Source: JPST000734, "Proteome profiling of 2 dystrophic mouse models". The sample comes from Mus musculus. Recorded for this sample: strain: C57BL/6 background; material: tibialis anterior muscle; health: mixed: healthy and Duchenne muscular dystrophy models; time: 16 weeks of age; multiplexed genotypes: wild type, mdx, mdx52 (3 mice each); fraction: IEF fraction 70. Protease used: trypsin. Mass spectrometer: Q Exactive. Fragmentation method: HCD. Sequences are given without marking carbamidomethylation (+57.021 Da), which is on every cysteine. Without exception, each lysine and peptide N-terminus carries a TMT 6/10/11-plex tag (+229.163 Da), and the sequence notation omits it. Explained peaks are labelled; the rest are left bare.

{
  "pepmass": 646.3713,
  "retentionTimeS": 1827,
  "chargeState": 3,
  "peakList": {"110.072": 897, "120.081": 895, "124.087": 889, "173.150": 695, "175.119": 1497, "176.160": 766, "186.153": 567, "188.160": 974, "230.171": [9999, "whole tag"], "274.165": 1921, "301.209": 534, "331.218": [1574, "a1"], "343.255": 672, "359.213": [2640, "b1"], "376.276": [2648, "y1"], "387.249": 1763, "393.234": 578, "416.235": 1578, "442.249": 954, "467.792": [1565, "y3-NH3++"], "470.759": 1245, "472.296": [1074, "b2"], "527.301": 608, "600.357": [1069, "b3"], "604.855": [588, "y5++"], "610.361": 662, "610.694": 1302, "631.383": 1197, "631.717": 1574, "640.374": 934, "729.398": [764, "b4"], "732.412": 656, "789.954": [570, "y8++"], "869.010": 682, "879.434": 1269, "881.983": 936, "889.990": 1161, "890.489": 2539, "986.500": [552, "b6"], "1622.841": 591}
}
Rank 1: ELQEQEW[+31.9898]KK [90%]
Modified residues: dioxidation on W7; Elemental formula: C78[13C]12H144N17[15N]3O26; Precursor mass error: +2.4 ppm; Intensity explained: 43%; Cleavages seen: 6 of 8; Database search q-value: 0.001; Measured neutral mass: 1936.092 Da; Residues whose order the peaks leave open: Q5-E6, W7-K8